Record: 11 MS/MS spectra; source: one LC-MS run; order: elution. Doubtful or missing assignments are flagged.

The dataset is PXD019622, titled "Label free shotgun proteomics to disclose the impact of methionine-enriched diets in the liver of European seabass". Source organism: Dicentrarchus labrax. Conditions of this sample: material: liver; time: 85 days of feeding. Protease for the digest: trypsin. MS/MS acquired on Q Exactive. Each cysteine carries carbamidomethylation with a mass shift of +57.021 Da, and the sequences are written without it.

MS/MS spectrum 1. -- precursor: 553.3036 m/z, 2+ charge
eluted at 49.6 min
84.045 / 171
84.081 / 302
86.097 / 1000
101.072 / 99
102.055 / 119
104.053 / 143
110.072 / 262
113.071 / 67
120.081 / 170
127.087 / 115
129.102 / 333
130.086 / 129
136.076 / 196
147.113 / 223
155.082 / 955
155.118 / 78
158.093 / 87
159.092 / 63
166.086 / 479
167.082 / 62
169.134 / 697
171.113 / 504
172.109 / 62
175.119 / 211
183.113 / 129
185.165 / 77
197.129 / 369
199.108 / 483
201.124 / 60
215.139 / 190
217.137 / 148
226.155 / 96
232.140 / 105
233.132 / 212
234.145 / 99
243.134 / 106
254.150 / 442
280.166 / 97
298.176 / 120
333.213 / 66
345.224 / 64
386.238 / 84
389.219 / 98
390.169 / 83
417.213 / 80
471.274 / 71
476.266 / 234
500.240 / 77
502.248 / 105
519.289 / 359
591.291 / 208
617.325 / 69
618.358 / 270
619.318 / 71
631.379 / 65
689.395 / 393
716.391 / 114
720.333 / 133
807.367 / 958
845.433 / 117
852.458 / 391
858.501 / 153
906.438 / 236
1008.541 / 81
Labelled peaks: none made
Likeliest peptide: unknown
A peptide near this m/z would explain some peaks: TPVSEDMLGR (2+), giving y1 175.119, b2 199.108, y2 232.140, b3 298.176, y3 345.224, y4 476.266, y5 591.291, y6 720.333, y7 807.367, y8 906.438

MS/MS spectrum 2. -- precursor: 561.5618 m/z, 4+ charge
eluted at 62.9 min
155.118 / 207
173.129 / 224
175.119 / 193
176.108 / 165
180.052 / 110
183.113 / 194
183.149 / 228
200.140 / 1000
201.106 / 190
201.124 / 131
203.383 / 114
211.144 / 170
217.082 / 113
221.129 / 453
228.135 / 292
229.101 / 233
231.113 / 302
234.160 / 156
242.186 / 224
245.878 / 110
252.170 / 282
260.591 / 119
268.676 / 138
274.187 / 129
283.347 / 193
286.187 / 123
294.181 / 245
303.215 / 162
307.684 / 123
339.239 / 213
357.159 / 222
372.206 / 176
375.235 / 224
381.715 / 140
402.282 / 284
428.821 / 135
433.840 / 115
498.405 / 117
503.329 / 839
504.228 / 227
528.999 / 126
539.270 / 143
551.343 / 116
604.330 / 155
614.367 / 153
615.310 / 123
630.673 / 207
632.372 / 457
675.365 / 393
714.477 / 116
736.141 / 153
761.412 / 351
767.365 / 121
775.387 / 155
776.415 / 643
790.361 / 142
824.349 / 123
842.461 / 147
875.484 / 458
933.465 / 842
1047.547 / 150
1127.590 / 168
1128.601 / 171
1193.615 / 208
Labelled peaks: none made
Likeliest peptide: none found

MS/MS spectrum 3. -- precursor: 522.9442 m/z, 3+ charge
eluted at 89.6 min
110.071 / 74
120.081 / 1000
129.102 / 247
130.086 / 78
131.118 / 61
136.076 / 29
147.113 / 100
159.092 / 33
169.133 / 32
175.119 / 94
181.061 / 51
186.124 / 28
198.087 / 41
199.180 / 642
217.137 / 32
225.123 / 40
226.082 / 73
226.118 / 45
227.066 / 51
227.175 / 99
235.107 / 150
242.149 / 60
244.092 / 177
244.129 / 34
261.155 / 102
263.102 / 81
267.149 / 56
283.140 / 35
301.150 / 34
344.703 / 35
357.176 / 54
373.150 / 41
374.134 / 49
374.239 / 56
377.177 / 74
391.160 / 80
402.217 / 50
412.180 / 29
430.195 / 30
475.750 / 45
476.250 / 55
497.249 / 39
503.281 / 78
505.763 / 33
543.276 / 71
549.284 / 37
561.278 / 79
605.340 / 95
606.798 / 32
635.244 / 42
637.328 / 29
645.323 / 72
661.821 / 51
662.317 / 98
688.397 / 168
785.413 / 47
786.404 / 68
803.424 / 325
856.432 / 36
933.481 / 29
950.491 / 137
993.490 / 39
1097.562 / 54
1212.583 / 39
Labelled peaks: none made
Likeliest peptide: unknown

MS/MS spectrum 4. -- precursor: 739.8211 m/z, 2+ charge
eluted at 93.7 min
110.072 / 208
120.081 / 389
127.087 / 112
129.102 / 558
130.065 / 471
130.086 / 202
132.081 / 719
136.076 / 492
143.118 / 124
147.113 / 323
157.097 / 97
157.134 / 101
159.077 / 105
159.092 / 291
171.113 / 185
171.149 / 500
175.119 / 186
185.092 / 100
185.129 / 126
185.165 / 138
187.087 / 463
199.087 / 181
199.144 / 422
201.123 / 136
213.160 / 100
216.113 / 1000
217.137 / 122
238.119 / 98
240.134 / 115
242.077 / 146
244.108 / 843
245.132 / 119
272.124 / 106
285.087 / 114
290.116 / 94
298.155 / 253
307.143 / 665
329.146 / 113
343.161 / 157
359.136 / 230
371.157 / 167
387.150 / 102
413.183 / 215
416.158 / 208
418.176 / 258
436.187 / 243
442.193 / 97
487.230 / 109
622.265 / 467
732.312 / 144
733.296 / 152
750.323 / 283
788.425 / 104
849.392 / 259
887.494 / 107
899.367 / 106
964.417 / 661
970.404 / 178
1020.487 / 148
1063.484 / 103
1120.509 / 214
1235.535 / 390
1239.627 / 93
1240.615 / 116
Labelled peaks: none made
Likeliest peptide: unknown

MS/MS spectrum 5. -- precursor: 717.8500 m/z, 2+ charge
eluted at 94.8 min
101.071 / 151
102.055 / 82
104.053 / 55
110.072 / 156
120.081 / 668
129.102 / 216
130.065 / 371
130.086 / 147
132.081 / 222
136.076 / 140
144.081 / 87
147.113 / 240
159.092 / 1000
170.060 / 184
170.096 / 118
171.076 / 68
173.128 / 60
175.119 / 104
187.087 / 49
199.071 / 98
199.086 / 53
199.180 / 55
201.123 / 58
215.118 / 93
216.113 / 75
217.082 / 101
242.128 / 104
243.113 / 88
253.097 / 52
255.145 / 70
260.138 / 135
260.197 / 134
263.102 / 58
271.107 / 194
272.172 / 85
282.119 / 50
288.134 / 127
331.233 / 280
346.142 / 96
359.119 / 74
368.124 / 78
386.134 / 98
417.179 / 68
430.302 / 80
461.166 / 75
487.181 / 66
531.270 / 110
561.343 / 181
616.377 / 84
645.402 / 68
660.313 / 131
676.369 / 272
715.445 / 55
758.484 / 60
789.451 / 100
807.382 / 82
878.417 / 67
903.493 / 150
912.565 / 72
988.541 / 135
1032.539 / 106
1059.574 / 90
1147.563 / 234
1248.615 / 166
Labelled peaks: none made
Likeliest peptide: none found

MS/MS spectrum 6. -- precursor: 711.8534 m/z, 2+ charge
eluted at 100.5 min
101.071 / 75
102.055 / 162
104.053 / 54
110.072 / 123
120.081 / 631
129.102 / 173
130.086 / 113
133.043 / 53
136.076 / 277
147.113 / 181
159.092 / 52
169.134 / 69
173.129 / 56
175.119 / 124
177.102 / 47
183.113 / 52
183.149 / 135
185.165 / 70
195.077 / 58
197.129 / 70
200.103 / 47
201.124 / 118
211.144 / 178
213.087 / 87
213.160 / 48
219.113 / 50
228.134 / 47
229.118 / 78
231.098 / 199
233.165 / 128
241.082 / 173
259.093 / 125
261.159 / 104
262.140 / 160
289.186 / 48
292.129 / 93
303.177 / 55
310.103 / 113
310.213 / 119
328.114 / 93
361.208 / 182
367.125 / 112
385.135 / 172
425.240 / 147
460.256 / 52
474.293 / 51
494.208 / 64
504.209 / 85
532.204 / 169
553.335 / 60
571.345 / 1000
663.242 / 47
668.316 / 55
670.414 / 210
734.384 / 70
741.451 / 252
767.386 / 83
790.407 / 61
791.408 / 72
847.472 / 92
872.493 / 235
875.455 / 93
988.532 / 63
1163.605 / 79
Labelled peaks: none made
Likeliest peptide: no peptide assigned

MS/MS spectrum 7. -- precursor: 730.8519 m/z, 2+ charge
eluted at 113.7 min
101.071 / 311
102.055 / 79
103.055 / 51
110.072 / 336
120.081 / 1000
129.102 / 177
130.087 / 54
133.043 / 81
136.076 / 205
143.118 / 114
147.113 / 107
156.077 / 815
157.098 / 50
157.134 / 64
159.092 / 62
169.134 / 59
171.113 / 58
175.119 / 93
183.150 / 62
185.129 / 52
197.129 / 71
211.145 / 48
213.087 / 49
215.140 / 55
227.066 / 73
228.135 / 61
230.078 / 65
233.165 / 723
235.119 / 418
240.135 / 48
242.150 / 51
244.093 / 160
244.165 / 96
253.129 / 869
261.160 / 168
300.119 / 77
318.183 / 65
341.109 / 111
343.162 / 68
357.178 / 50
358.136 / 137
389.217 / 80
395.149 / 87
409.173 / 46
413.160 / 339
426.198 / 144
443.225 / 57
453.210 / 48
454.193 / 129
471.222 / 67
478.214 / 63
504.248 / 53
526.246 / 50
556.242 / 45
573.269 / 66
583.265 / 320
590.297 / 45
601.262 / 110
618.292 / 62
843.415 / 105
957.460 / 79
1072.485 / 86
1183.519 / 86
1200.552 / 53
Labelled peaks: none made
Likeliest peptide: none found

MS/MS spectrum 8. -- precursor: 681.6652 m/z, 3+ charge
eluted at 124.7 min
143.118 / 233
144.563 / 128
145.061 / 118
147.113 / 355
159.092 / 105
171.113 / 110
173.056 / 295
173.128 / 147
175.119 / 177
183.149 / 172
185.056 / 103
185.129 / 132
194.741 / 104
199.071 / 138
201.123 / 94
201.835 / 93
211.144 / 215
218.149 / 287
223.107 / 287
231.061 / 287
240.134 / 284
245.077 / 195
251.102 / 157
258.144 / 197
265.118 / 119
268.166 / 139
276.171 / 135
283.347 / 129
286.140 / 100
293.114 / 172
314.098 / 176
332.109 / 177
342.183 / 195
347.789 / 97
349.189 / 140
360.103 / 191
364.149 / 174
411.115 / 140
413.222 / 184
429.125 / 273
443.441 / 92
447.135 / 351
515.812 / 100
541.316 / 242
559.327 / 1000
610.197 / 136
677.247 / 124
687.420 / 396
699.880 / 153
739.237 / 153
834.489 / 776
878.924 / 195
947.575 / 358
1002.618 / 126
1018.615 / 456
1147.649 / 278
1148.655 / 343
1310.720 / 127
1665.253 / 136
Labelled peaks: none made
Likeliest peptide: no confident match

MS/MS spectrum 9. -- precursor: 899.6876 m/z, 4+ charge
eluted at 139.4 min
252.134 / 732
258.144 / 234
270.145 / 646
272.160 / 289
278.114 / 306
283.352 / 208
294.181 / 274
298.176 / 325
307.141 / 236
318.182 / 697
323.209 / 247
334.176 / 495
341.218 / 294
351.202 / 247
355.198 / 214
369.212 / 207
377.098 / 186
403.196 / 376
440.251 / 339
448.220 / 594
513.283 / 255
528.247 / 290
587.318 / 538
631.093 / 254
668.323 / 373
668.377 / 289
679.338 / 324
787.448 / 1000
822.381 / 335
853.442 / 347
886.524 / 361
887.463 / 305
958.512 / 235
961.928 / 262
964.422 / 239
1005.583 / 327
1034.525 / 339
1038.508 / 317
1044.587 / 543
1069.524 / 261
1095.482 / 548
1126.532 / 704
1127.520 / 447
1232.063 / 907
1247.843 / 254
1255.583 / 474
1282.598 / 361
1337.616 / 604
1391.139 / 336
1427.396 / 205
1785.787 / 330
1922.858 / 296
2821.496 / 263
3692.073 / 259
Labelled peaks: none made
Likeliest peptide: none found

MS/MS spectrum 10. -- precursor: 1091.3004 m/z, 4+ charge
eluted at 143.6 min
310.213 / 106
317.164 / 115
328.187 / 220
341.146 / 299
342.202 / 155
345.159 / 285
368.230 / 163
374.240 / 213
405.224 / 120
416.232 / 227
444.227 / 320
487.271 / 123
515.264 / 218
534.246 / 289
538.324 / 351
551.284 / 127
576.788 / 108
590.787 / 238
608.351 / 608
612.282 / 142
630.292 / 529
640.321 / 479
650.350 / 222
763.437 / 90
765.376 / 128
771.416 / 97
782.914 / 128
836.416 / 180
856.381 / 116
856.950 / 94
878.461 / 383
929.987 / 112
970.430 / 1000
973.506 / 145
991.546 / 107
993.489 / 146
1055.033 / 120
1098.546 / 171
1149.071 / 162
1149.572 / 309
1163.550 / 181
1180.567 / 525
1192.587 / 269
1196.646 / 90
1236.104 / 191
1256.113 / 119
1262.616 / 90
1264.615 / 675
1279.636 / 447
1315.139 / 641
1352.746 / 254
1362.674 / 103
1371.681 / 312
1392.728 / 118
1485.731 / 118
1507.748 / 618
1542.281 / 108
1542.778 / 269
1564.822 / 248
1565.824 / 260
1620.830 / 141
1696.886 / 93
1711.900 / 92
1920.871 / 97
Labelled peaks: none made
Likeliest peptide: none found

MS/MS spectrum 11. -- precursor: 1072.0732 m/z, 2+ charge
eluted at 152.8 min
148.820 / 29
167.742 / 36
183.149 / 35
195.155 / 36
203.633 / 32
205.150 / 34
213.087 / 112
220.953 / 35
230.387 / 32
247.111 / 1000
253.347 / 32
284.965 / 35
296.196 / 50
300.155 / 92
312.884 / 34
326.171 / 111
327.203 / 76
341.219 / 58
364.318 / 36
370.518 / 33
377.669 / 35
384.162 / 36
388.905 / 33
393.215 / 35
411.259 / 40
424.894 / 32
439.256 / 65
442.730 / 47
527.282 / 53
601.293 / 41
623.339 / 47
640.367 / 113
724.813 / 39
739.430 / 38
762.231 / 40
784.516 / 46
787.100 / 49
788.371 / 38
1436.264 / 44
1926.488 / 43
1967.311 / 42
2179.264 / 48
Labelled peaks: none made
Likeliest peptide: none found